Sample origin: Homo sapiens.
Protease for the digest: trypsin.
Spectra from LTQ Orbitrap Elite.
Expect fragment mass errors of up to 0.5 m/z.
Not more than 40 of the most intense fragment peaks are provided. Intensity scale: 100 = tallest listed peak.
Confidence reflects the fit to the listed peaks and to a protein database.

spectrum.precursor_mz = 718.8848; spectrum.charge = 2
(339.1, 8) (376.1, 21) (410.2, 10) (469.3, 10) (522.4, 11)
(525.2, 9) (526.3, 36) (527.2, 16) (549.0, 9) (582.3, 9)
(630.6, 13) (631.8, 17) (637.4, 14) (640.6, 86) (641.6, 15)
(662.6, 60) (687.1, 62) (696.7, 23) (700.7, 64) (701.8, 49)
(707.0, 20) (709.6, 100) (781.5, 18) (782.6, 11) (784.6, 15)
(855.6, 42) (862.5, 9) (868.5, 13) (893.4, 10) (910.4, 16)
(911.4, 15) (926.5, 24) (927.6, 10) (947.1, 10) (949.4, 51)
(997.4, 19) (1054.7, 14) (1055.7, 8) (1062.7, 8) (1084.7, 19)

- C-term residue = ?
  Arginine, symbol R.

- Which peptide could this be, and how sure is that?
  1) IPAASAAAM[Oxidation]NLASAR[Label:13C(6)] (99%)

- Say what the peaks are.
  709.6: parent-18^2, 662.6: y14^2, 855.6: y8, 926.5: y9, 1084.7: y11, 997.4: y10, 784.6: y7, 637.4: y6, 927.6: y9+i, 410.2: y4, 582.3: b7, 339.1: y3

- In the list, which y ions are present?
  y3, y4, y6, y7, y8, y9, y10, y11 and y14.

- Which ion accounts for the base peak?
  What appears at m/z 709.6 is parent-18^2, namely the whole peptide after loss of water.